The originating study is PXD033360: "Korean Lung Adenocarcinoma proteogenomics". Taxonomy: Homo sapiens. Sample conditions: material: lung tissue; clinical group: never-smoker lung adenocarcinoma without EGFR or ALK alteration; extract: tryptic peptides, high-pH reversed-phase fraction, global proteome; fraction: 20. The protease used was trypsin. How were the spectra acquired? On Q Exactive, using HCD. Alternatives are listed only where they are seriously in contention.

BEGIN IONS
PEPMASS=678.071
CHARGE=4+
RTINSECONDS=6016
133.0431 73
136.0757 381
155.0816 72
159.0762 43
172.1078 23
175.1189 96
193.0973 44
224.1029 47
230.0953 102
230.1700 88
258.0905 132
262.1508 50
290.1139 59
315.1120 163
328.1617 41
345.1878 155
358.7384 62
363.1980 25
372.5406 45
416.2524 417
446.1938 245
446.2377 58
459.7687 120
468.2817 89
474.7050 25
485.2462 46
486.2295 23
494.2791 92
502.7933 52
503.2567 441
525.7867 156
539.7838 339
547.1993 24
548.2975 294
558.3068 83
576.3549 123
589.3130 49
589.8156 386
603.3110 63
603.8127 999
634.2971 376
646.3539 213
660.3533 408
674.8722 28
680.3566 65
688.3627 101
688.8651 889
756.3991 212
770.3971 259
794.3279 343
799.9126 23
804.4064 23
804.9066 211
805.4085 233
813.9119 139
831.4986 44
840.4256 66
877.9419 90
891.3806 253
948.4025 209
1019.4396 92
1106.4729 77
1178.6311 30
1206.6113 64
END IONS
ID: [TMT6plex]-K[TMT6plex]EDSC[Carbamidomethyl]QLGYSAGPC[Carbamidomethyl]M[Oxidation]GMTSR
Certainty: 0.60
Lower-ranked matches: [TMT6plex]-K[TMT6plex]EDSC[Carbamidomethyl]QLGYSAGPC[Carbamidomethyl]MGM[Oxidation]TSR 0.40
The doubt is over which residue is modified.
Protein match: Protein AMBP (AMBP, P02760); Taxon: Homo sapiens; Measured neutral mass: 2708.255 Da
Assignments for the first candidate:
ion	m/z
Imm-C(cam)	133.04
Imm-Y	136.08
int(GP)	155.08
int(SA)	159.08
y(1)	175.12
int(PC[Carbamidomethyl]-CO)	230.10
cleaved tag	230.17
int(PC[Carbamidomethyl])	258.09
y(2)	262.15
int(GPC[Carbamidomethyl])	315.11
y(3)-H2O	345.19
b(2)^2	358.74
y(3)	363.20
b(3)^2	416.25
b(4)^2	459.77
b(5)^2	539.78
b(6)^2	603.81
y(6)-CH4SO	634.30
b(7)^2	660.35
b(8)-NH3^2	680.36
b(8)^2	688.87
b(9)^2	770.40
y(7)-CH4SO	794.33
b(10)-H2O^2	804.91
b(10)-H2O^2 M+1	805.41
b(10)^2	813.91
b(3)	831.50
b(11)-H2O^2	840.43
b(12)^2	877.94
y(8)-CH4SO	891.38
y(9)-CH4SO	948.40
y(10)-CH4SO	1019.44
y(11)-CH4SO	1106.47
b(6)	1206.61